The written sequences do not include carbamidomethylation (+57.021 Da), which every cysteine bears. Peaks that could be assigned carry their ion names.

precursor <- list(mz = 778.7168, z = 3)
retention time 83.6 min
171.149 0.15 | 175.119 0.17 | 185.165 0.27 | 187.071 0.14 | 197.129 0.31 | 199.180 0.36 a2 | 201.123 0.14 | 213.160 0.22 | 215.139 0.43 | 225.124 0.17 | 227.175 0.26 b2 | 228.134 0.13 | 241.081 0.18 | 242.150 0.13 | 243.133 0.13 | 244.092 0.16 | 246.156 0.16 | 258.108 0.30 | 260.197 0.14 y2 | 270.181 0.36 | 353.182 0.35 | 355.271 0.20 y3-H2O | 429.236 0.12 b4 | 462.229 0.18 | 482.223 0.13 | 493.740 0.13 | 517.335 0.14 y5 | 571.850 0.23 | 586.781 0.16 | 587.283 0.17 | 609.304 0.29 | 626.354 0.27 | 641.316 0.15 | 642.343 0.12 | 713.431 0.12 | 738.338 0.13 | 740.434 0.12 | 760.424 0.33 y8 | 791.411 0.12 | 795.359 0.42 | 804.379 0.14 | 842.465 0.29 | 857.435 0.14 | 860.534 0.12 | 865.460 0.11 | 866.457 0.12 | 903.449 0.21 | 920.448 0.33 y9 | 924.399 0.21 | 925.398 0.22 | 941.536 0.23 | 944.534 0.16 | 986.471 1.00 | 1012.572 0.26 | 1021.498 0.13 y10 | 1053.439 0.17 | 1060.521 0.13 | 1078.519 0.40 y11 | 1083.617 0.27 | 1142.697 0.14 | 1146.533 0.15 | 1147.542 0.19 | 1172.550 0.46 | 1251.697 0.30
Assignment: LLSDPTIACN[Deamidated]GLGTCGGEGSLLK, probability 0.80
Precursor neutral mass: 2333.129 Da

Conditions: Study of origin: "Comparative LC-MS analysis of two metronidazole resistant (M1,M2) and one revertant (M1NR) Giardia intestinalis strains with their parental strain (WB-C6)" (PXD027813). Species sampled: Giardia lamblia ATCC 50803. Digested with trypsin. Acquisition: HCD on Q Exactive Plus.